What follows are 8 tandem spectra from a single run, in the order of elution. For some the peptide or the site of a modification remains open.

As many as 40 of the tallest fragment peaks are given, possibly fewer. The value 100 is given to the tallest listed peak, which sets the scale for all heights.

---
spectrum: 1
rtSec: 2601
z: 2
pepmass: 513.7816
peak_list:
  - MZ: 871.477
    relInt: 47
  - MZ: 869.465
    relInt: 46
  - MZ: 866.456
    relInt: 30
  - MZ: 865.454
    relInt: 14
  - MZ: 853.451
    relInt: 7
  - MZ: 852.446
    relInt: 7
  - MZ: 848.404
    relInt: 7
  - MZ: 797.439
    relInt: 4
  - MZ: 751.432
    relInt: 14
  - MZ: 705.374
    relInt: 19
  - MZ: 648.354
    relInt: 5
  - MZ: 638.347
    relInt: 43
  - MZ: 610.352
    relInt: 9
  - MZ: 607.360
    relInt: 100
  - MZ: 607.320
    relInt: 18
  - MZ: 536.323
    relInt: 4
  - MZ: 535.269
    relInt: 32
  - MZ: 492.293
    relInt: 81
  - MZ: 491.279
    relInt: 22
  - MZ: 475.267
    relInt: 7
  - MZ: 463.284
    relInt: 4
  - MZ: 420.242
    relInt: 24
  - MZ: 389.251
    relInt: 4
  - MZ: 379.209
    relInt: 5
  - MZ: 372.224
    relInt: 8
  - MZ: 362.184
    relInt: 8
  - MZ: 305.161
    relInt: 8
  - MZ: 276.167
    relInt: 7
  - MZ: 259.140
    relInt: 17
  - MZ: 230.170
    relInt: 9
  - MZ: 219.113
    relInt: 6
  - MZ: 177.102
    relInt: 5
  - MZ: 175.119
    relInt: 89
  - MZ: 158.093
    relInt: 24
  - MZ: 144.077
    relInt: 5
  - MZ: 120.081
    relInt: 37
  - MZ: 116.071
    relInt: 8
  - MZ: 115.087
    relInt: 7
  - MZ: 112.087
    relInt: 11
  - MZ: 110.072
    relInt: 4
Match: no peptide assigned
Precursor neutral mass: 1025.549 Da

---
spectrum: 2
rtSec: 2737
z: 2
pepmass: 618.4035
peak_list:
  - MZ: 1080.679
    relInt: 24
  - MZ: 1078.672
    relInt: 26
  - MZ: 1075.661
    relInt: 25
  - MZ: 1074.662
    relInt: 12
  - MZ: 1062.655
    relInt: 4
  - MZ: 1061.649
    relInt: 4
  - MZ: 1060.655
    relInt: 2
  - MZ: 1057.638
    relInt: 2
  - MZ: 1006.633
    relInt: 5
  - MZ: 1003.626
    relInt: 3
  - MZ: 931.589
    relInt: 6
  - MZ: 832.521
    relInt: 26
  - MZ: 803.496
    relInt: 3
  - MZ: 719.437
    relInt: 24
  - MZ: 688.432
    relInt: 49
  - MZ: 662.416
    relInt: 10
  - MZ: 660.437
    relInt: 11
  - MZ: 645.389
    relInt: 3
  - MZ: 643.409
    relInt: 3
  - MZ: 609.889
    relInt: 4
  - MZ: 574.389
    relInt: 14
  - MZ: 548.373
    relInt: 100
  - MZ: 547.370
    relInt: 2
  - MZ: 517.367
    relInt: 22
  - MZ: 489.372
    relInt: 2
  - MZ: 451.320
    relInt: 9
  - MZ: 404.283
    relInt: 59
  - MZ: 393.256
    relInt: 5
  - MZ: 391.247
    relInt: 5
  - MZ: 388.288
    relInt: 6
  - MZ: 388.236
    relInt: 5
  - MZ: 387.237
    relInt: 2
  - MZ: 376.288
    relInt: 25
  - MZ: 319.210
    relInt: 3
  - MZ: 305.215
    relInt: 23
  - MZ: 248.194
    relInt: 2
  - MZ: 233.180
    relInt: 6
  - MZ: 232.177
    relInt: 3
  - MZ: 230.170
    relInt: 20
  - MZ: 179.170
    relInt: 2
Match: unidentified
Precursor neutral mass: 1234.792 Da

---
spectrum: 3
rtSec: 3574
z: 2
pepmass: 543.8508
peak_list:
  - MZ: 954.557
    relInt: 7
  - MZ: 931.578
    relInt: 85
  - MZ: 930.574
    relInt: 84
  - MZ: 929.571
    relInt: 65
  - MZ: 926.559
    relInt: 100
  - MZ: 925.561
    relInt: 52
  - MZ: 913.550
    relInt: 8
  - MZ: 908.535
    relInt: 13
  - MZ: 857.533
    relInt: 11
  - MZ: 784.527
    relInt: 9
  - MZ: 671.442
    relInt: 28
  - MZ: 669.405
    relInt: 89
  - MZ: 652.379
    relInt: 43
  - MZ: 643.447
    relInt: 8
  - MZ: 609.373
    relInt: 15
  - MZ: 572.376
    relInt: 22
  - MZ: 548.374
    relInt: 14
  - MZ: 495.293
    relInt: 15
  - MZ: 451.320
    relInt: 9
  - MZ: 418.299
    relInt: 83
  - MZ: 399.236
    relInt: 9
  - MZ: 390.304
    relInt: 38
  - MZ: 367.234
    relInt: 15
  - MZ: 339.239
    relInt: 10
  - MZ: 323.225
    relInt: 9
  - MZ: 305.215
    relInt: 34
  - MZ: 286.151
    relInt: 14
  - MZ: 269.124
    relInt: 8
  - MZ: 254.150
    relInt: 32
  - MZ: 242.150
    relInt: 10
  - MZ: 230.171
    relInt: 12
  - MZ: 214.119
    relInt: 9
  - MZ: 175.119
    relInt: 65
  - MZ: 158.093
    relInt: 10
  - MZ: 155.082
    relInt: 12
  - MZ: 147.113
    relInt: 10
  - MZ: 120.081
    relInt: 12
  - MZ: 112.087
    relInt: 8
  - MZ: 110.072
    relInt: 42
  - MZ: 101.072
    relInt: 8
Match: [TMTpro]-IPGVLQR (confidence 90%)
Modifications: a TMTpro tag on the N-terminus
Bonds covered: 5 of 6
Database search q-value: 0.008
Precursor neutral mass: 1085.687 Da
Annotated peaks:
  669.41 y6
  418.30 b1
  175.12 y1
  652.38 y6-NH3
  390.30 a1
  305.22 tag ion
  254.15 int PGV
  671.44 b4
  572.38 b3
  367.23 int PGVL
  495.29 int PGVLQ
  286.15 y2-NH3
  158.09 y1-NH3
  399.24 y3-NH3
  784.53 b5
  643.45 a4
  101.07 imm. Q
  112.09 imm. R-NH3

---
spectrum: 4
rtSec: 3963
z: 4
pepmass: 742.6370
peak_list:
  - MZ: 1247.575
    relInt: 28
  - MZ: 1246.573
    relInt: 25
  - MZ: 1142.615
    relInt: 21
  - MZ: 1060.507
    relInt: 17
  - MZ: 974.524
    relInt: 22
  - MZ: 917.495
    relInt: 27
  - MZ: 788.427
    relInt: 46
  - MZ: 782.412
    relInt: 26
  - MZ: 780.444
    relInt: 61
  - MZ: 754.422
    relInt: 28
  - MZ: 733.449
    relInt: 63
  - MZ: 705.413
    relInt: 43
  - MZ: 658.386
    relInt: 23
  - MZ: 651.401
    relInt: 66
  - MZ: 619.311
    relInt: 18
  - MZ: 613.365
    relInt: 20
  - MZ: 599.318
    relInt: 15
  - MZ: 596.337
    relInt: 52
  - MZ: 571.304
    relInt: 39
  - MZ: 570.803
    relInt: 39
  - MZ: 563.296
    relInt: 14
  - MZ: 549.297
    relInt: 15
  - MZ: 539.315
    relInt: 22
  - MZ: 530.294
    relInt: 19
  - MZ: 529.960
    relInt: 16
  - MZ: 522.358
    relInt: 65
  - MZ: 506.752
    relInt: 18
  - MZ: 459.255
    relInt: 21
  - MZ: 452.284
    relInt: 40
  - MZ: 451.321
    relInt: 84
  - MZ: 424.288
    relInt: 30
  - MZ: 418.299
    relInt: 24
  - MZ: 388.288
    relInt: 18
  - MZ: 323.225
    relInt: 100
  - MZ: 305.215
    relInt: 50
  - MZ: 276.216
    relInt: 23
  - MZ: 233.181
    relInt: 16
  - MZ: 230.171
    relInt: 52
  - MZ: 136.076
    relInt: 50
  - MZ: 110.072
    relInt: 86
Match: no reliable match
Precursor neutral mass: 2966.519 Da

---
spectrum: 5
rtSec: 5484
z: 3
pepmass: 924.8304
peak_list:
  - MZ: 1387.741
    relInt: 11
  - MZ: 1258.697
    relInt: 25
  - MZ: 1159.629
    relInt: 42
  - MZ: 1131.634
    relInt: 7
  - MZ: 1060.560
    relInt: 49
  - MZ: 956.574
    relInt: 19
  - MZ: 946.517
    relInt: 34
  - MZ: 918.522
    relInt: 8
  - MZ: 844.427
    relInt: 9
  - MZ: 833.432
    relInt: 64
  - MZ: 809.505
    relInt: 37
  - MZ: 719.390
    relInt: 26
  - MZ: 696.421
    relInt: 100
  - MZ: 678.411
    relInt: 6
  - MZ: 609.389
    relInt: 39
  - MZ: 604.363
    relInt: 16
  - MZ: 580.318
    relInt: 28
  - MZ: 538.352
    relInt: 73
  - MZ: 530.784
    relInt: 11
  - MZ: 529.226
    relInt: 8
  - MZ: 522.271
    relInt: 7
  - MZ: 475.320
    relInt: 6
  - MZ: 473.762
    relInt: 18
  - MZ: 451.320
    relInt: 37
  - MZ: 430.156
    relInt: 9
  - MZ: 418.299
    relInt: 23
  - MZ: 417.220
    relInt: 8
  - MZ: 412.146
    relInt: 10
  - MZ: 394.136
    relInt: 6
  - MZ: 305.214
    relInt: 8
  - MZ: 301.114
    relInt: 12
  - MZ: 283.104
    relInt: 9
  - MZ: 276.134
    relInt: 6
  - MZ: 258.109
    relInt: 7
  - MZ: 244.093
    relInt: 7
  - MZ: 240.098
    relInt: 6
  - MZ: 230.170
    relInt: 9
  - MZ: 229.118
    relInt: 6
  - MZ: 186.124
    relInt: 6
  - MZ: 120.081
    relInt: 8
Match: no confident match
Precursor neutral mass: 2771.469 Da

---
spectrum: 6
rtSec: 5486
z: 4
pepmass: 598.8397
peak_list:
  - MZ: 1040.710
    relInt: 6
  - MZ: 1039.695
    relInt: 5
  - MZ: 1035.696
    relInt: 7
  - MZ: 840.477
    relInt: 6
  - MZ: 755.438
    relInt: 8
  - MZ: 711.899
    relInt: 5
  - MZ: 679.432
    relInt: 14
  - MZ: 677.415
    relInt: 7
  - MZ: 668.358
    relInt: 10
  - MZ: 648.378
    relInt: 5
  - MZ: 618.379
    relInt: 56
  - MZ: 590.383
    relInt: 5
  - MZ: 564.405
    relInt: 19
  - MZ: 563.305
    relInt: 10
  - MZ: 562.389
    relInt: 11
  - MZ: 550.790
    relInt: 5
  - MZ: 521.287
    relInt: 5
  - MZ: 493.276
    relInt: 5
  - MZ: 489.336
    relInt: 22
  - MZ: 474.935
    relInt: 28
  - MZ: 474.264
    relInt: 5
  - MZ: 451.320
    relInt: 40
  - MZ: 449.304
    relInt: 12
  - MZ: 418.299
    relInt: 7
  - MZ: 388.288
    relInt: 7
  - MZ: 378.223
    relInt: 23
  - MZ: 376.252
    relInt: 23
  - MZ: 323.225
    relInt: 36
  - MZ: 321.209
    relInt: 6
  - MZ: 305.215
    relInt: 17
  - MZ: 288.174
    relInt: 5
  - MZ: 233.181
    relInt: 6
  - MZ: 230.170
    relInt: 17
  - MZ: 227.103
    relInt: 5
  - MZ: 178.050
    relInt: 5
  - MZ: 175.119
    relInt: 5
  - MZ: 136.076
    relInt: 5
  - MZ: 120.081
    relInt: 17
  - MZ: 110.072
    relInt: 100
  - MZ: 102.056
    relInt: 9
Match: none found
Precursor neutral mass: 2391.330 Da

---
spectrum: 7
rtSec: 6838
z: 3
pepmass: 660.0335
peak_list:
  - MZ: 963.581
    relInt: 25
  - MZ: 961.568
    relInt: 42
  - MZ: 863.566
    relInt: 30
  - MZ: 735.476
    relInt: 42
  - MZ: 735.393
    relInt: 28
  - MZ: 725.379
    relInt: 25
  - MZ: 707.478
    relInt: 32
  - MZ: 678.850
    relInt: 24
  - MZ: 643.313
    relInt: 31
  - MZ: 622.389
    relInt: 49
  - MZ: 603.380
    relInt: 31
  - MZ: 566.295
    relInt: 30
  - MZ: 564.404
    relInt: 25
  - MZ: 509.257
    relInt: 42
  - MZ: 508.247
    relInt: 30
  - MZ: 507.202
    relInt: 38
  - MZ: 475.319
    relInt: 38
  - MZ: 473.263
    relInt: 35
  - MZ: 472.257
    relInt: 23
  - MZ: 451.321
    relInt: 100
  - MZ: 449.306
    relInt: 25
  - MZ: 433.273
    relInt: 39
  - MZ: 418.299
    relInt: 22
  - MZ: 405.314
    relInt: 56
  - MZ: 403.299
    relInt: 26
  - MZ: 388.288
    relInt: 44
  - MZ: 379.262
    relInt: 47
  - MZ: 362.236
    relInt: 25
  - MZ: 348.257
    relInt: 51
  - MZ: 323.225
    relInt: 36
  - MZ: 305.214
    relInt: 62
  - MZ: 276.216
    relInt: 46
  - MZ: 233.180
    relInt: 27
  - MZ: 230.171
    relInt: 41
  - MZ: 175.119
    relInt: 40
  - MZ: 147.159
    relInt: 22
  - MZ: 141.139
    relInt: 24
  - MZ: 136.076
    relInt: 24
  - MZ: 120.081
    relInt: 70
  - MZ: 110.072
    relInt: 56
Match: unknown
Precursor neutral mass: 1977.079 Da

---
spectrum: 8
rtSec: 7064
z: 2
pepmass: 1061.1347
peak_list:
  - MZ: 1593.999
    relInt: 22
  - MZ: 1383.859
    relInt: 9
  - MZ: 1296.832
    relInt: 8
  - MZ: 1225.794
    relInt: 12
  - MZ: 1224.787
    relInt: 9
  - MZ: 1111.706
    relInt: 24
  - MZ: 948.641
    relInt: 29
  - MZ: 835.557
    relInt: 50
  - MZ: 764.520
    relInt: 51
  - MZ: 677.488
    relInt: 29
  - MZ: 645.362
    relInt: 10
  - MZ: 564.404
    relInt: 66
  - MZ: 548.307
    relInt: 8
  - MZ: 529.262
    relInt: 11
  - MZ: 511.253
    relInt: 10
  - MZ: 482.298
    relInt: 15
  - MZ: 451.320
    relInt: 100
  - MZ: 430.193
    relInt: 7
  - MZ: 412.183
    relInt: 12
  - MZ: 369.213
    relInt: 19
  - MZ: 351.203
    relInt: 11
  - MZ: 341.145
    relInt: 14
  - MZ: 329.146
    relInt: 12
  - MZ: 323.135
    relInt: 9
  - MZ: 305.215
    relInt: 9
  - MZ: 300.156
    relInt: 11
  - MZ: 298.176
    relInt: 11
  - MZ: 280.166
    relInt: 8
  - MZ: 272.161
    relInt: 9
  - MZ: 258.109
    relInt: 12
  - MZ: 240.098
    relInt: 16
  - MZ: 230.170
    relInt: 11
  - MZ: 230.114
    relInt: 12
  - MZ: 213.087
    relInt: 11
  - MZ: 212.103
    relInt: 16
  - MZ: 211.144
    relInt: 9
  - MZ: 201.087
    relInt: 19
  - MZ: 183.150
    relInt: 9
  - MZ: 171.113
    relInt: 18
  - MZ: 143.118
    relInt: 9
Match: no peptide assigned
Precursor neutral mass: 2120.255 Da

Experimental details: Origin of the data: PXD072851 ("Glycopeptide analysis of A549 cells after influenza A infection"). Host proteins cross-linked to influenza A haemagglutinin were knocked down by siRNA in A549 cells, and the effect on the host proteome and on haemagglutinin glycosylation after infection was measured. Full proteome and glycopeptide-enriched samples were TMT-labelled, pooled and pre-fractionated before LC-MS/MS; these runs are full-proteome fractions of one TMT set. Sample details: organism: Homo sapiens; influenza A virus; strain: A549; material: cells; fraction: F13. Digestion was done with trypsin. Which fragmentation method? HCD.